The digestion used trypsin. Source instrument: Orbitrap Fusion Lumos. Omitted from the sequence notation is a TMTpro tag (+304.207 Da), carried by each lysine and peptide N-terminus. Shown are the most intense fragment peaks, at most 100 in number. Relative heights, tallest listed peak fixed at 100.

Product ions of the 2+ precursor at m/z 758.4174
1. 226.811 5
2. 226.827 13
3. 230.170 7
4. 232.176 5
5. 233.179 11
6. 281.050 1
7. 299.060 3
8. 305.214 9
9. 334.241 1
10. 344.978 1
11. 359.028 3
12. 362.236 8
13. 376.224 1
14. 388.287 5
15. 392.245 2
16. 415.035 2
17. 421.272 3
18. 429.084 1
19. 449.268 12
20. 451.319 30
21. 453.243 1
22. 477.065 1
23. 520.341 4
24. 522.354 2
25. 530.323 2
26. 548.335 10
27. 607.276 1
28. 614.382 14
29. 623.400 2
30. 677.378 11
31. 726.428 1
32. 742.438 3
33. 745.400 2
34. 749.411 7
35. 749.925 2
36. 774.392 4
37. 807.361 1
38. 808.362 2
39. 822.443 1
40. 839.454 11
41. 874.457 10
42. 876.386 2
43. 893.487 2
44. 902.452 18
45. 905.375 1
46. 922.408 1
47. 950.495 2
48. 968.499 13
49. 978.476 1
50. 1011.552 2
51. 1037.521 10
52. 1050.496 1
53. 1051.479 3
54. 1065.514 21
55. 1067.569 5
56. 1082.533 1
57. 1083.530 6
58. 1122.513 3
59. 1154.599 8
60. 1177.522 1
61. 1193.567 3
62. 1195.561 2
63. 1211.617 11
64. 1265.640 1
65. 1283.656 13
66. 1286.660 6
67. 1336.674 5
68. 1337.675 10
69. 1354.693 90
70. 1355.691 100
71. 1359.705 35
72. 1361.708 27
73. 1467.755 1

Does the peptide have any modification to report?
Yes, specifically ammonia loss on N5.

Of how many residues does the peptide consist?
9 residues.

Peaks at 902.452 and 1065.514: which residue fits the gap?
Gap of 163.062 observed, consistent with residue mass 163.063 for tyrosine (Y).

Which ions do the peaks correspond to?
y1+	451.319
y2+	614.382
y4+	742.438
y5+	839.454
y6+	968.499
y7+	1067.569
y8+	1154.599
b1+	362.236
b2+	449.268
b3+	548.335
b4+	677.378
b5+	774.392
b7+	902.452
b8+	1065.514
y6-H2O+	950.495
b3-H2O+	530.323
a1+	334.241
a2+	421.272
a3+	520.341
a7+	874.457
a8+	1037.521
precursor-H2O++	749.411
intact tag	305.214

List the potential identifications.
GSVEN[-17.0265]GAYK - fairly high

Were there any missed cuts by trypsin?
There are none.

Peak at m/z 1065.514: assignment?
What appears at m/z 1065.514 is b8+, namely the first 8 residues (GSVENGAY), charge 1+.

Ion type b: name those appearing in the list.
b1, b2, b3, b4, b5, b7 and b8.